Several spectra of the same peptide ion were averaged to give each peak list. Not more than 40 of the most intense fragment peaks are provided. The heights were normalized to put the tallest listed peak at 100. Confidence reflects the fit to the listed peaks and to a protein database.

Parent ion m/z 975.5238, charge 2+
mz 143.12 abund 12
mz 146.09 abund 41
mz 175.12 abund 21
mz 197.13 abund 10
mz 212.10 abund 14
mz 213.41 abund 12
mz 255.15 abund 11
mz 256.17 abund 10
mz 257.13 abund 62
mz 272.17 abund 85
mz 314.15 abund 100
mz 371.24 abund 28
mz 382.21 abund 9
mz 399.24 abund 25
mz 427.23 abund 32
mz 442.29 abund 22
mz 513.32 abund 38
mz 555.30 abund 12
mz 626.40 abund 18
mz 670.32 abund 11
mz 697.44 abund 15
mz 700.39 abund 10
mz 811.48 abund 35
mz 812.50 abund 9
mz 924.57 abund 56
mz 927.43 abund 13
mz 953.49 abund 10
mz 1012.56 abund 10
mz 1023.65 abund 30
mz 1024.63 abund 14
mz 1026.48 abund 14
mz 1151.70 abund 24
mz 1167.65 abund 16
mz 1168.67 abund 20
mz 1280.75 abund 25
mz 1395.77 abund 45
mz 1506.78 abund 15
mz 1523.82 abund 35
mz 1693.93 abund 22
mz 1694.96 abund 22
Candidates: {"[Carbamidomethyl]-AQGIQDEQVLNALAAVPR": "secure, 99%"}
Modified residues: carbamidomethylation on the N-terminus | Elemental formula: C83H140N26O28 | Calculated monoisotopic mass: 1949.0330 Da | Intensity explained: 80% | Bonds covered: 16 of 17 | Source protein: Protein-L-isoaspartate O-methyltransferase (pcm, P0A7A5) | Protein's organism: Escherichia coli | Residues whose order the peaks leave open: A1-Q2
Explained peaks: b3 at 314.15; y2 at 272.17; b2 at 257.13; y9 at 924.57; y13 at 1395.77; y5 at 513.32; y14 at 1523.82; y8 at 811.48; b4 at 427.23; y3 at 371.24; a4 at 399.24; y12 at 1280.75; y11 at 1151.70; y16 isotope at 1694.96; y16 at 1693.93; y4 at 442.29; y1 at 175.12; y6 at 626.40; y14-NH3 at 1506.78; y7 at 697.44; b9 at 1026.48; b8 at 927.43; b5 at 555.30; b6 at 670.32; y2-NH3 at 255.15; internal ALA at 256.17; internal VP at 197.13; y8 isotope at 812.50

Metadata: Taxon: Escherichia coli. Fragmentation used: HCD.